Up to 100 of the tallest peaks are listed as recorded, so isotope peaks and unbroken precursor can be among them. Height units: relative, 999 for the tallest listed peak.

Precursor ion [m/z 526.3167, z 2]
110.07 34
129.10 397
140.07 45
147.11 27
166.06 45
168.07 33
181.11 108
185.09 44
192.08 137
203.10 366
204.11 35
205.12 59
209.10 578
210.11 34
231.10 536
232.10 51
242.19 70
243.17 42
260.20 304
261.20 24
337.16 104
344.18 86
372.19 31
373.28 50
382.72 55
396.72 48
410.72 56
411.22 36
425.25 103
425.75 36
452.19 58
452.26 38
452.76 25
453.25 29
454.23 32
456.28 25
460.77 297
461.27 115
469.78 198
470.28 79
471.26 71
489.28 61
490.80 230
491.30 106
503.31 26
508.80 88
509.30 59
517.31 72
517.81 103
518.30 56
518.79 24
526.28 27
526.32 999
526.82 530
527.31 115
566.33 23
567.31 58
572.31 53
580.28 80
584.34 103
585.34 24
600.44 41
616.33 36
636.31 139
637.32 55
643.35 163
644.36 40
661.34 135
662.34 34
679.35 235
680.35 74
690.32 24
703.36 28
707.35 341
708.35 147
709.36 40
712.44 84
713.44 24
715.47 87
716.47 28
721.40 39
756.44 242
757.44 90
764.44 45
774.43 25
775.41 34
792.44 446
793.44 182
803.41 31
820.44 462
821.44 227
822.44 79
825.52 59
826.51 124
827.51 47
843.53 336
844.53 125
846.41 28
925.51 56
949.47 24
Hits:
1. AHQDKVIKI (very strong)
Modifications: none
Error: +0.3 ppm
Backbone bonds with an ion: 8 of 8
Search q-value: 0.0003
Precursor neutral mass: 1050.619 Da
Order not fixed by the main ion series: none
Fragment ions:
  110.07 Imm-H
  181.11 a2
  209.10 b2
  210.11 b2 13C
  242.19 y2-H2O
  243.17 y2-NH3
  260.20 y2
  261.20 y2 13C
  337.16 b3
  372.19 internal QDK
  373.28 y3
  396.72 b7(2+)
  452.19 b4
  452.26 b8-NH3(2+)
  452.76 b8-NH3(2+) 13C
  456.28 internal DKVI
  460.77 b8(2+)
  461.27 b8(2+) 13C
  471.26 internal QDKV
  490.80 y8(2+)
  491.30 y8(2+) 13C
  517.31 parent-H2O(2+)
  517.81 parent-NH3(2+)
  518.30 parent-NH3(2+) 13C
  526.32 parent(2+)
  526.82 parent(2+) 13C
  580.28 b5
  600.44 y5
  661.34 b6-H2O
  662.34 b6-H2O 13C
  679.35 b6
  680.35 b6 13C
  715.47 y6
  716.47 y6 13C
  764.44 a7
  774.43 b7-H2O
  775.41 b7-NH3
  792.44 b7
  793.44 b7 13C
  825.52 y7-H2O
  826.51 y7-NH3
  827.51 y7-NH3 13C
  843.53 y7
  844.53 y7 13C

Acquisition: Sampled organism(s): Homo sapiens. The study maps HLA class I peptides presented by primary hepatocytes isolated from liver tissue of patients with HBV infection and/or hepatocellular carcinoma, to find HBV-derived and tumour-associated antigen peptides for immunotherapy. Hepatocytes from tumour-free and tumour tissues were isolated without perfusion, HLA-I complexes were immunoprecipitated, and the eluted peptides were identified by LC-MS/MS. Recorded for this sample: extract: HLA-I bound peptides (immunoprecipitation). No protease digestion was performed before the peptides were measured. Acquisition: HCD on Orbitrap Fusion Lumos.